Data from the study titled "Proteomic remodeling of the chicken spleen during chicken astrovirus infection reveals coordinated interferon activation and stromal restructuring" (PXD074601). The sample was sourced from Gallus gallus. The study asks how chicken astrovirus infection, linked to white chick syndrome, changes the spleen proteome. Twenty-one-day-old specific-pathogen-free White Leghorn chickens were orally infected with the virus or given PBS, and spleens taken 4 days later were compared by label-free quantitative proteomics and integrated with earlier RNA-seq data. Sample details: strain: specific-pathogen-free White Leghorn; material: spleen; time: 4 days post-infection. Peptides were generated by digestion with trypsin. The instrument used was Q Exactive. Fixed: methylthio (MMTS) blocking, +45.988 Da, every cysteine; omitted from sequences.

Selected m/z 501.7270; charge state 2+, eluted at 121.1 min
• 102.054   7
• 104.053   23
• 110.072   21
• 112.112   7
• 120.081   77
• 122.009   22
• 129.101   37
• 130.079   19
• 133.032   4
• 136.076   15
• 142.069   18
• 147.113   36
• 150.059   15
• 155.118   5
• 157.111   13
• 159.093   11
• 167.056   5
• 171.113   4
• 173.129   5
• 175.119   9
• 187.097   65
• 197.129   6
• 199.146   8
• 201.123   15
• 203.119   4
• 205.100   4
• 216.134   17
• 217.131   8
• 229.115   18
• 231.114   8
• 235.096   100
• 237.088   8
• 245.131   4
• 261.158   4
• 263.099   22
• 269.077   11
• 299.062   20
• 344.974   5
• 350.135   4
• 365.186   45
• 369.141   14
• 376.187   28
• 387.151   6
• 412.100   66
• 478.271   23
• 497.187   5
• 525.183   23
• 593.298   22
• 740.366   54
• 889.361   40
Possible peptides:
1. LCFDLMSK (high, 99%)
Theoretical neutral mass: 1001.4384 Da; Mass error: +1.0 ppm; Backbone bonds with an ion: 6 of 7; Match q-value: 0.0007; Source protein: 1-aminocyclopropane-1-carboxylate synthase-like protein 1 (ACCS, A0A8V0ZB22); Position in protein: 429-436; Residues the ladder does not order: M6-S7
Fragment ions: Imm-M 104.053 | Imm-F 120.081 | y1-H2O 129.101 | y1 147.113 | y2-H2O 216.134 | a2 235.096 | internal LM 245.131 | y3 365.186 | internal FDL 376.187 | internal CFD 412.100 | y4 478.271 | a4 497.187 | b4 525.183 | y5 593.298 | y6 740.366 | y7 889.361